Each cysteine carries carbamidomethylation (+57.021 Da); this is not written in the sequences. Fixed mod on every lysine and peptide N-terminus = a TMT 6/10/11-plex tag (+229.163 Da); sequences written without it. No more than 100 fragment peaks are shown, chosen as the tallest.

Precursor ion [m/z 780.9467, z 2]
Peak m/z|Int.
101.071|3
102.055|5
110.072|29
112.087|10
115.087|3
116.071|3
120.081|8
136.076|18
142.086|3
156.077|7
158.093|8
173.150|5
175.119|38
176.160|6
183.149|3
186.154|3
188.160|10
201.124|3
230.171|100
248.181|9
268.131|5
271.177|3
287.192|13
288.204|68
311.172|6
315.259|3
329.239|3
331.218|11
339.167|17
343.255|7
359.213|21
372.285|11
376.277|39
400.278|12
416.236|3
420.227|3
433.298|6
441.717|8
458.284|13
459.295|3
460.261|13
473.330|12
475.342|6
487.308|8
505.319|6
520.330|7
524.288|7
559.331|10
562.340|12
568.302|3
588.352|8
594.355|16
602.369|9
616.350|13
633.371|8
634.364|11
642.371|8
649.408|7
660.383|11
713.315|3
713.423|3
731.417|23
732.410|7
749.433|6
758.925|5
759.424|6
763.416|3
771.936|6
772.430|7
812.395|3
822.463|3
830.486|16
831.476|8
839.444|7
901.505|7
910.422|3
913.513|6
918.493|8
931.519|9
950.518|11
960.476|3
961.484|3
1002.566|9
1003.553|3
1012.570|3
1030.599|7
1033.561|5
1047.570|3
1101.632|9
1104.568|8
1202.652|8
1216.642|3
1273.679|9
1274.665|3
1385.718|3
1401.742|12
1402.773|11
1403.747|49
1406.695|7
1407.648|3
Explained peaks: 101.071 [imm(Q)]; 102.055 [imm(E)]; 112.087 [imm(R-NH3)]; 158.093 [y1-NH3]; 175.119 [y1]; 230.171 [whole tag]; 271.177 [y2-NH3]; 288.204 [y2]; 331.218 [a1]; 359.213 [b1]; 460.261 [b2]; 559.331 [b3]; 642.371 [b4-H2O]; 660.383 [b4]; 731.417 [b5]; 771.936 [precursor-H2O²⁺]; 772.430 [precursor-NH3²⁺]; 830.486 [b6]; 901.505 [y8]; 913.513 [b7-H2O]; 931.519 [b7]; 1002.566 [y9]; 1030.599 [b8]; 1101.632 [y10]; 1273.679 [b10]
Candidate: ETVTAVTVQDLR (high)
Modifications: only the fixed ones
Precursor mass error: +4.3 ppm
Share of listed intensity explained: 41%
Backbone bonds with an ion: 10 of 11
Organism: Homo sapiens
Stretches of unproven order: Q9-D10

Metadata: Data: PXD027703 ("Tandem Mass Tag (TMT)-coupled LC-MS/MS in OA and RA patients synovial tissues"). The sample derives from Homo sapiens. Experimental condition: run type: fraction series; material: synovial tissue; mixed groups: rheumatoid arthritis pools and osteoarthritis pools; extract: high pH reversed-phase peptide fraction. Digest: trypsin. MS2 spectra: HCD, acquired on Q Exactive.